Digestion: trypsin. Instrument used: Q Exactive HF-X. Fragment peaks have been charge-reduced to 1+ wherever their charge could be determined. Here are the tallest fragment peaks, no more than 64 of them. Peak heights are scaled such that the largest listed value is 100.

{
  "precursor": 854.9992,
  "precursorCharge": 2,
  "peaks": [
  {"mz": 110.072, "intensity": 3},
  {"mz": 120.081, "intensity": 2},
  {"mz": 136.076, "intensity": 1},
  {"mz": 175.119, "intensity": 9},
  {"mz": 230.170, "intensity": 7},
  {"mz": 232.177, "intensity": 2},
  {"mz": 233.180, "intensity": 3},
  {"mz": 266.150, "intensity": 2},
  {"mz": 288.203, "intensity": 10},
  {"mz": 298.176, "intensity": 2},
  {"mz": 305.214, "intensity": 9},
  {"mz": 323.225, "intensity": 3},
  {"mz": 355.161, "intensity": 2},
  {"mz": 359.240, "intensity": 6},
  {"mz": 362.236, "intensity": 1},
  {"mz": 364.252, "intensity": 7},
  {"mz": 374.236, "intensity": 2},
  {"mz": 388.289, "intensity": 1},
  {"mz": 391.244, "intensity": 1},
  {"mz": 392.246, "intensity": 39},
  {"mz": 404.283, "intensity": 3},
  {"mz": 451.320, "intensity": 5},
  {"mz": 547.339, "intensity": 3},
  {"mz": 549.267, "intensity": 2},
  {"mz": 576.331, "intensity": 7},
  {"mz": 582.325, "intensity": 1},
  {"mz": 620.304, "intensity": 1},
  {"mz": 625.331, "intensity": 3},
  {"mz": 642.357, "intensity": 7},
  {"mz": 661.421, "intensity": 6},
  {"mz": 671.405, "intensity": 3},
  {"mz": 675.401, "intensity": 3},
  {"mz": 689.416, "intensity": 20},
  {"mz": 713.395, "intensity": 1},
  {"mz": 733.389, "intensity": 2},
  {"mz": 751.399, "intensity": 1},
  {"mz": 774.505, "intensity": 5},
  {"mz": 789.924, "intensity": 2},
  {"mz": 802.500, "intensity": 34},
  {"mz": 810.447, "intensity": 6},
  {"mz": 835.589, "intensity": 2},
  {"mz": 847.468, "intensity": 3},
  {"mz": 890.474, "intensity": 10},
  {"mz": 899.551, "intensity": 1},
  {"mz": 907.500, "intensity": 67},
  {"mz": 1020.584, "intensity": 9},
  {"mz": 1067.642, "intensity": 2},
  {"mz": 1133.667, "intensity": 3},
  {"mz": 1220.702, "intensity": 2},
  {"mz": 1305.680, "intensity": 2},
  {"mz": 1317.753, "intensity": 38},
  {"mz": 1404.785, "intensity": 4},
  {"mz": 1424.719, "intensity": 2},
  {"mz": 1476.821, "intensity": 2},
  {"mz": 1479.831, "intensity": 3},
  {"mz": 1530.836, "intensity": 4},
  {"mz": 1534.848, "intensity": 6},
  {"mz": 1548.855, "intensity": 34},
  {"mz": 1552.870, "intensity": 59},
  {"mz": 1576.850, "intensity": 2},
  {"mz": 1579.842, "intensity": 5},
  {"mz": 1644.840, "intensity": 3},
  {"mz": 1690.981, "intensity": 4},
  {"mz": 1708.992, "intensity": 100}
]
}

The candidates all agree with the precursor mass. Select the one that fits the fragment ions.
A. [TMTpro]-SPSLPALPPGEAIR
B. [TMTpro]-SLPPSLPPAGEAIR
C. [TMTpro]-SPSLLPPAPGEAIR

C, [TMTpro]-SPSLLPPAPGEAIR. b and y ions matched to peaks: 12 for A, 8 for B and 17 for C.

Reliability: firm, 99%
Fragment annotation: 175.119 is y1+, 266.150 is int. PPA, 288.203 is y2+, 298.176 is int. PSL, 305.214 is tag ion, 355.161 is int. APGE, 359.240 is y3+, 364.252 is a1+, 392.246 is b1+, 549.267 is int. PPAPGE, 576.331 is b3+, 625.331 is y6-NH3+, 642.357 is y6+, 661.421 is a4+, 671.405 is b4-H2O+, 689.416 is b4+, 713.395 is y7+, 774.505 is a5+, 802.500 is b5+, 810.447 is y8+, 890.474 is y9-NH3+, 899.551 is b6+, 907.500 is y9+, 1020.584 is y10+, 1067.642 is b8+, 1133.667 is y11+, 1220.702 is y12+, 1317.753 is y13+, 1708.992 is prec+